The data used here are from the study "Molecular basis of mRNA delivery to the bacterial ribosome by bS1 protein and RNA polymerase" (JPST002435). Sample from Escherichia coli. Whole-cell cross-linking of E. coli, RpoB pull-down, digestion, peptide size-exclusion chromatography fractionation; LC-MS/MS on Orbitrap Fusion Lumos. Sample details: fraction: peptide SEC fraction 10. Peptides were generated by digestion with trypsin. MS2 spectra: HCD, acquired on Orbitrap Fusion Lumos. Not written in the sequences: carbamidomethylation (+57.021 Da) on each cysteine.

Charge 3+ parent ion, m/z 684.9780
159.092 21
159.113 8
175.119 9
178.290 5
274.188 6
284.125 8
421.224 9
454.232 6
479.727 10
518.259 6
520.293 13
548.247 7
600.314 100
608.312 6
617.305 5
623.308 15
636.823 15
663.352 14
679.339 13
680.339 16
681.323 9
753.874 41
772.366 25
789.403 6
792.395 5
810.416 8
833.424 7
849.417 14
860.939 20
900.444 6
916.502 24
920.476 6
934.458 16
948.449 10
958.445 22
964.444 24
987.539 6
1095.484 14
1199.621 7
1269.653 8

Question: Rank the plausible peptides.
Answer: AGHEYTLWMDGEE[+14.0157]VM[+15.9949]VR
ID confidence: 0.85
Other contenders: something unlisted (confidence 0.15)

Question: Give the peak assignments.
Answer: b(7) at 772.366 | y(8) at 964.444 | b(8) at 958.445 | imm W at 159.092 | y(9) at 1095.484 | y(7) at 849.417 | y(5) at 663.352 | y(4) at 520.293 | b(8)++ at 479.727 | y(3) at 421.224 | y(1) at 175.119 | y(9)++ at 548.247 | y(8)-CH4SO at 900.444 | y(2) at 274.188 | y(6) at 792.395

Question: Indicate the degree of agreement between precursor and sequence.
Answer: The calculated value is m/z 684.9766, and the resulting error is +2.0 ppm.

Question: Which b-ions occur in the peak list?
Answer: b7 and b8.